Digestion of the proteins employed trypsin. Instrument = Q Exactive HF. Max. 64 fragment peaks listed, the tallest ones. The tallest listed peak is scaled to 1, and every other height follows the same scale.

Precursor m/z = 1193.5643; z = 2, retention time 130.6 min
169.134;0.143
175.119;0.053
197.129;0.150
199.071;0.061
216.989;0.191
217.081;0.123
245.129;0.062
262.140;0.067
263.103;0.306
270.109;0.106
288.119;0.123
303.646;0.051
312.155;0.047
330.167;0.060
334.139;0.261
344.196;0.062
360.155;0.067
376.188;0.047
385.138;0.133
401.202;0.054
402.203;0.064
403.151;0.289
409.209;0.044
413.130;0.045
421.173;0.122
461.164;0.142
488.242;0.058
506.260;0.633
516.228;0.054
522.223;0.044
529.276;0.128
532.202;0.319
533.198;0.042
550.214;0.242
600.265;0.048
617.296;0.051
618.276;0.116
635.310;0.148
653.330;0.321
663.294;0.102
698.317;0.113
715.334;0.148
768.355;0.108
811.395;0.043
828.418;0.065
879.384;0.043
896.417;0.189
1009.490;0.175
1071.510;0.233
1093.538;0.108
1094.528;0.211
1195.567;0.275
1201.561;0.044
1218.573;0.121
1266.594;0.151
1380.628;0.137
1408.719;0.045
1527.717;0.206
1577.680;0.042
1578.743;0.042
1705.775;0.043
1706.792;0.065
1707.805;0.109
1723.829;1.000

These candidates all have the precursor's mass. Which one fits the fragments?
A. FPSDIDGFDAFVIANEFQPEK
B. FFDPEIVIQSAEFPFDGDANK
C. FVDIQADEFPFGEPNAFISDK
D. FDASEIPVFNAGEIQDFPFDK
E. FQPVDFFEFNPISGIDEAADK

Choice D, FDASEIPVFNAGEIQDFPFDK. Per candidate, the matched b and y ions number 3 for A, 0 for B, 2 for C, 17 for D and 1 for E.

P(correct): 99%
Peak assignments: internal-PV-CO at 169.134, internal-PV at 197.129, internal-SE-H2O at 199.071, internal-SE at 217.081, internal-FP at 245.129, y2 at 262.140, b2 at 263.103, internal-ASE-H2O at 270.109, internal-ASE at 288.119, internal-SEI-H2O at 312.155, internal-SEI at 330.167, b3 at 334.139, internal-PVF at 344.196, internal-DFP at 360.155, internal-ASEI at 401.202, y3 at 409.209, b4 at 421.173, y4 at 506.260, a5 at 522.223, internal-PVFNA at 529.276, b5-H2O at 532.202, b5 at 550.214, y5-H2O at 635.310, y5 at 653.330, b6 at 663.294, y6 at 768.355, y7-NH3 at 879.384, y7 at 896.417, y8 at 1009.490, y10 at 1195.567, y11 at 1266.594, y12 at 1380.628, y13 at 1527.717, y15-NH3 at 1706.792, y15-NH3 13C at 1707.805, y15 at 1723.829